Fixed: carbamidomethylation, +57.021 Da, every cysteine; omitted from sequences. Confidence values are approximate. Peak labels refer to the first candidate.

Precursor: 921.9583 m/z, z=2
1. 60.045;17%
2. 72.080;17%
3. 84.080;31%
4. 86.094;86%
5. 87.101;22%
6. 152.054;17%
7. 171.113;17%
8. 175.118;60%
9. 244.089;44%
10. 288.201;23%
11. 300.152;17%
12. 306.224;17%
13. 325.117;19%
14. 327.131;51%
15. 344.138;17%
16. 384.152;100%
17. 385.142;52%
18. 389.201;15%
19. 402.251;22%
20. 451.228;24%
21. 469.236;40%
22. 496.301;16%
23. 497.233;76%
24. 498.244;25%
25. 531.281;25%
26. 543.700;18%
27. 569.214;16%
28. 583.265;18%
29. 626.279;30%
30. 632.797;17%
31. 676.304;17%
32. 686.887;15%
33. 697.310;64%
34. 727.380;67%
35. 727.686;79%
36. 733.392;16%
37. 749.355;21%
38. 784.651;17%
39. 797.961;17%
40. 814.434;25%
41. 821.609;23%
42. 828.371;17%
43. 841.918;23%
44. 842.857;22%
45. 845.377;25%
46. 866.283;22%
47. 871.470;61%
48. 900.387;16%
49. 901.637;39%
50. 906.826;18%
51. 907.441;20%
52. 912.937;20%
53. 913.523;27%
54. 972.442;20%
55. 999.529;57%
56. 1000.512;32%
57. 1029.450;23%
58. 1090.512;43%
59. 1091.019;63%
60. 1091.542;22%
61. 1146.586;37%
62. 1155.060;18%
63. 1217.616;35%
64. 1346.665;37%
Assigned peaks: 175.118 [y1 +R], 288.201 [y2 +L], 402.251 [y3 +N], 531.281 [y4 +E], 814.434 [y7 +SPV], 871.470 [y8 +G], 999.529 [y9 +Q], 1146.586 [y10 +F], 1217.616 [y11 +A], 1346.665 [y12 +E], 327.131 [b3 +(+26)-NGE], 384.152 [b4 +G], 497.233 [b5 +I], 626.279 [b6 +E], 697.310 [b7 +A], 972.442 [b9 +FQ], 1029.450 [b10 +G], 469.236 [a5], 912.937 [p-H2O^2], 171.113 [int(GI)], 244.089 [int(EN)], 300.152 [int(EGI)], 60.045 [immonium S], 72.080 [immonium V], 86.094 [immonium L/I]
Match: (+26)-NGEGIEAFQGSPVENLR (prob. 90%)
Theoretical neutral mass: 1841.8908 Da
Matched intensity: 50%
Bonds covered: 12 of 16
Protein: C4-dicarboxylate ABC transporter substrate-binding protein (imp, I3R8S8)
Observed mass: 1841.902 Da

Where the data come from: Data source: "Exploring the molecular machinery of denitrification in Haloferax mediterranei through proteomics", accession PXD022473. The sample comes from Haloferax mediterranei ATCC 33500. The sample: strain: R-4 (ATCC 33500); material: membrane fraction (detergent micelles); genotype: wild type; treatment: anaerobic with 50 mM nitrate (denitrifying); time: 6 days anaerobic incubation; medium: 20% salt water with 0.5% yeast extract; extract: Triton X-100 solubilised membrane proteins; method: reversed-phase peptide LC, positive ESI QTOF, Auto MS/MS. Enzymatic digestion was performed using trypsin. Spectra were acquired by CID fragmentation.